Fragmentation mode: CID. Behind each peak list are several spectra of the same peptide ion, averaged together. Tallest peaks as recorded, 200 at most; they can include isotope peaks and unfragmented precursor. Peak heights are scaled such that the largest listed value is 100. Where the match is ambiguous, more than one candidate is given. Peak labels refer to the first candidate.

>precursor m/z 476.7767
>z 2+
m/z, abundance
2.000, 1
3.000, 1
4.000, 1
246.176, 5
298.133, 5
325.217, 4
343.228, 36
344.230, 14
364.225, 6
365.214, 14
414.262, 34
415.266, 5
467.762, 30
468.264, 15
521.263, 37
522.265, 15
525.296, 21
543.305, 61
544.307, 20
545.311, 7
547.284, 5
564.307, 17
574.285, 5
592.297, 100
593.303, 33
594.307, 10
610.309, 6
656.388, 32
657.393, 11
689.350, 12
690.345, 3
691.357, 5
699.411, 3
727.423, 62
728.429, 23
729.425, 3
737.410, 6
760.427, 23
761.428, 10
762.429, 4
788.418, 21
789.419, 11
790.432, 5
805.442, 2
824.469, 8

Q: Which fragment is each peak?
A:
b6-H2O+: 592.297
y7+: 727.423
y5+: 543.305
b5-H2O+: 521.263
y3+: 343.228
y4+: 414.262
b6-H2O+ 13C: 593.303
y6+: 656.388
parent-H2O++: 467.762
y7+ 13C: 728.429
b8-H2O+: 788.418
y5-H2O+: 525.296
y5+ 13C: 544.307
parent-H2O++ 13C: 468.264
b5-H2O+ 13C: 522.265
y3+ 13C: 344.230
b7-H2O+: 689.350
b8-H2O+ 13C: 789.419
y6+ 13C: 657.393
b6-H2O+ 13C2: 594.307
y8+: 824.469
y5+ 13C2: 545.311
b6+: 610.309
internal-EAP: 298.133
y2+: 246.176
b8-H2O+ 13C2: 790.432
y4+ 13C: 415.266
y3-H2O+: 325.217
b7-H2O+ 13C: 690.345
y7+ 13C2: 729.425

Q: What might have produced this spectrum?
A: QPAIEAPVK, probability 0.99

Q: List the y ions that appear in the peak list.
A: y2, y3, y4, y5, y6, y7 and y8.

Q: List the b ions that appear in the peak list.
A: b6.

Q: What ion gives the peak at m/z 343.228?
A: m/z 343.228 is labelled y3+, which refers to the last 3 residues (PVK), charge 1+.